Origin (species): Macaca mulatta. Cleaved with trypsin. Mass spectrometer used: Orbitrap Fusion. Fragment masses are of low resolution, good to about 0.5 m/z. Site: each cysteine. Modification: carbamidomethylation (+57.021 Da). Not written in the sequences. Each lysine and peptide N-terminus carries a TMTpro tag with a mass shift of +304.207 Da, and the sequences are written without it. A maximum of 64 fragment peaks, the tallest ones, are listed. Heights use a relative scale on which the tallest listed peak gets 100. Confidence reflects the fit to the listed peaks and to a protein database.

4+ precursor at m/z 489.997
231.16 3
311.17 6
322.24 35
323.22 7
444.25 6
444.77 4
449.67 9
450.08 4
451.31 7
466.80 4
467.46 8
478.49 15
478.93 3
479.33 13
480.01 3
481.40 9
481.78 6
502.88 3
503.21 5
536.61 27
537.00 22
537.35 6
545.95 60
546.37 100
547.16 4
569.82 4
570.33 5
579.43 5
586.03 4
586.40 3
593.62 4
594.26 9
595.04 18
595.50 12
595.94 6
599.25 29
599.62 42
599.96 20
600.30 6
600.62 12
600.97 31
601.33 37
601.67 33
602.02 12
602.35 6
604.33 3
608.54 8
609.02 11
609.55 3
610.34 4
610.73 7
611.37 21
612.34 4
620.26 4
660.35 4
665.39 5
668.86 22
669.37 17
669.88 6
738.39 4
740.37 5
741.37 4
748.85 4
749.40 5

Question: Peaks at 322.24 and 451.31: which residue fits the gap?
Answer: The interval measures 129.07 and matches glutamate (E), residue mass 129.04.

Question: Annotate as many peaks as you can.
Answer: 322.24: y2 | 451.31: y3 | 611.37: y4 | 668.86: y10^2 | 449.67: b8^3 | 546.37: b10^3 | 595.04: b11^3 | 594.26: y4-17 | 612.34: y4 isotope

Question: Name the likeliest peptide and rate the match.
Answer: RCPTIREECEFR 99%

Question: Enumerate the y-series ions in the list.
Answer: y2, y3, y4 and y10.

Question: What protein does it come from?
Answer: Eppin (EPPIN, Q9BDL1), residues 32 to 43 (not unique: other genes encoding it, 1).

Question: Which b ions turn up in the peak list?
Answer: b8, b10 and b11.